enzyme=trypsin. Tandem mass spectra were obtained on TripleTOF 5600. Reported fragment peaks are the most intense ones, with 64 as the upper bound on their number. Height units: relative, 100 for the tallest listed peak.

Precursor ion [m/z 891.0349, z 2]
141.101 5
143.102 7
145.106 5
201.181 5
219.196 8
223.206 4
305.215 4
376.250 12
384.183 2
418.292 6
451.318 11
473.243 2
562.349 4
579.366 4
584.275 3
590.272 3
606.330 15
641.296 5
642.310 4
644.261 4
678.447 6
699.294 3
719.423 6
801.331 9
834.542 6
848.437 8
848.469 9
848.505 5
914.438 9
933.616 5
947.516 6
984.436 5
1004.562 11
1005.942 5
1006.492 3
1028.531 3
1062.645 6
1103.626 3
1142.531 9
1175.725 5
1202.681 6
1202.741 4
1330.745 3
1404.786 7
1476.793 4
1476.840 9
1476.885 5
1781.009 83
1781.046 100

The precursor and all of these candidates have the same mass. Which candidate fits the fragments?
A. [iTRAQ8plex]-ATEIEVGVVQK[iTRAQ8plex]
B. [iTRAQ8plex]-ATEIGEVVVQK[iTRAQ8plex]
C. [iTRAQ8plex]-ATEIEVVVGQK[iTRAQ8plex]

Answer: A ([iTRAQ8plex]-ATEIEVGVVQK[iTRAQ8plex]).

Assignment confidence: 99%
Explained peaks:
m/z 451.318: y1+ +K[iTRAQ8plex]
m/z 579.366: y2+ +Q
m/z 678.447: y3+ +V
m/z 834.542: y5+ +GV
m/z 933.616: y6+ +V
m/z 1062.645: y7+ +E
m/z 1175.725: y8+ +I
m/z 376.250: b1+ +[iTRAQ8plex]-A
m/z 606.330: b3+ +TE
m/z 719.423: b4+ +I
m/z 848.469: b5+ +E
m/z 1004.562: b7+ +VG
m/z 1103.626: b8+ +V
m/z 1202.681: b9+ +V
m/z 1330.745: b10+ +Q
m/z 562.349: y2-NH3+